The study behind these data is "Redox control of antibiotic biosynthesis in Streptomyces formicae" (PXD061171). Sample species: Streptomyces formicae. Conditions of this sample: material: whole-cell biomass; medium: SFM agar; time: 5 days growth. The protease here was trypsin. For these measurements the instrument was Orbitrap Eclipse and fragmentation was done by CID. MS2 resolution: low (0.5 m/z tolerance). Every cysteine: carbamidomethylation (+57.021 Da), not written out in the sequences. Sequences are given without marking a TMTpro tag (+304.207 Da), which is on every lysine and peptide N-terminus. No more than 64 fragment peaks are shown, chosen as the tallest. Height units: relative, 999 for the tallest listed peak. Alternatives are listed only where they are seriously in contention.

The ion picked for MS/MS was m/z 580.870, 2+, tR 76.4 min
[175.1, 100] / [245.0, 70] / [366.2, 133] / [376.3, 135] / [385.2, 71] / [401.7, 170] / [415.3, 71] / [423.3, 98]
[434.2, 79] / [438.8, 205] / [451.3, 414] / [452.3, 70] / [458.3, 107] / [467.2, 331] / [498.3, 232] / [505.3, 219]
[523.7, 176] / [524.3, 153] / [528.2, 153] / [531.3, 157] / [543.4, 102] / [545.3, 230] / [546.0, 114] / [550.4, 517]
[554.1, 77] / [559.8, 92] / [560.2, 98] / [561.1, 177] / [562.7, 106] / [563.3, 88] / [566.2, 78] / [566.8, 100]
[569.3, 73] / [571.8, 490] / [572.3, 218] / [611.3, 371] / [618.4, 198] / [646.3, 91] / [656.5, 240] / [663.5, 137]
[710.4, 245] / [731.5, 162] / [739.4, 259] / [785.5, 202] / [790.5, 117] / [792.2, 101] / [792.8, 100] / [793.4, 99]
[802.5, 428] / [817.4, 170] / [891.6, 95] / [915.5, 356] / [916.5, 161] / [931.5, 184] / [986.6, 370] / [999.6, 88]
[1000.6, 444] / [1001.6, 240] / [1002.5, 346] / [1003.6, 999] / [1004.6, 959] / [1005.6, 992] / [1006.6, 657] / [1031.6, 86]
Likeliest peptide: AEILALAR
Confidence in the match: 0.99
Molecular formula: C46[13C]7H94N12[15N]2O14
Monoisotopic mass: 1159.7249 Da
Explained intensity: 22%
Backbone bonds with an ion: 7 of 7
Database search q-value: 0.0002
From protein: Transcriptional regulator, TetR family (KY5_1587c, A0A291Q534)
Position in protein: 98-105
Protein's organism: Streptomyces formicae
Observed mass: 1159.725 Da
Residues whose order the peaks leave open: none
Ions assigned:
prec-H2O(2+): 571.8
b_5: 802.5
b_7: 986.6
b_6: 915.5
y_6: 656.5
b_2: 505.3
y_7: 785.5
b_3: 618.4
b_4: 731.5
b_6 iso1: 916.5
b_1: 376.3
y_5: 543.4
y_1: 175.1